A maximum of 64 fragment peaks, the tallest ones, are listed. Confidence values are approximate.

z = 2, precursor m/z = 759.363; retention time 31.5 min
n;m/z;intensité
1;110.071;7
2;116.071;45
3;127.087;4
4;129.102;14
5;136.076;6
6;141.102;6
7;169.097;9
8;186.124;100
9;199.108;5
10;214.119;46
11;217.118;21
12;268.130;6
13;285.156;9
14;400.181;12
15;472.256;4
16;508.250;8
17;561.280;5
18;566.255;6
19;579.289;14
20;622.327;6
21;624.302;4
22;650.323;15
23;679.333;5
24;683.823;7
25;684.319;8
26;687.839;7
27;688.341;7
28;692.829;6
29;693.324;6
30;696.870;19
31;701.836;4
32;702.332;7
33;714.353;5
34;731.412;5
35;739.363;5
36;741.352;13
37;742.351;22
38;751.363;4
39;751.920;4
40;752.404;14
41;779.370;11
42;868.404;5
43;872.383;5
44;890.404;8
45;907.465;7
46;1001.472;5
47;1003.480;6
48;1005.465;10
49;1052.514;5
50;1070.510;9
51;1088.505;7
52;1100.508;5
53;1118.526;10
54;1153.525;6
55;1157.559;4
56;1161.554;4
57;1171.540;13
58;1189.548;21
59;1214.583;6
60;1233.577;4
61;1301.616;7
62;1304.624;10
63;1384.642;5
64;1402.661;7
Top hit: NVADLHEKYSGSTP - 99%
Chemical formula: C65H100N18O24
Calculated monoisotopic mass: 1516.7158 Da
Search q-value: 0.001
From protein: Proteasome subunit beta type-5 (PSMB5, P28074)
Protein positions: 250-263
Observed mass: 1516.711 Da
Peak identities: 186.124 (a2) | 214.119 (b2) | 116.071 (y1) | 217.118 (y2) | 650.323 (b6) | 579.289 (b10(2+)) | 400.181 (b4) | 779.370 (b7) | 1304.624 (y12) | 1005.465 (y9) | 285.156 (b3) | 110.071 (immonium H) | 1402.661 (b13) | 1301.616 (b12) | 907.465 (b8) | 136.076 (immonium Y) | 1214.583 (b11) | 693.324 (b13-17(2+)) | 268.130 (b3-17) | 692.829 (b13-18(2+)) | 622.327 (a6) | 1052.514 (b9-18) | 739.363 (y7) | 868.404 (y8) | 1384.642 (b13-18) | 199.108 (y2-18) | 1233.577 (y11) | 701.836 (b13(2+)) | 1157.559 (b10)

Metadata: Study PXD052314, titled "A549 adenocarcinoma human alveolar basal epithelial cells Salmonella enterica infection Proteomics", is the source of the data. Organisms in this study: Escherichia coli and Homo sapiens. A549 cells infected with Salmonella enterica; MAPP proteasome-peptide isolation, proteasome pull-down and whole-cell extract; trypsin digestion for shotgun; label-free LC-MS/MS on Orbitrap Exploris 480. Sample details: strain: A549; material: cells. No protease was used to prepare these peptides. Measured on Orbitrap Exploris 480 (HCD).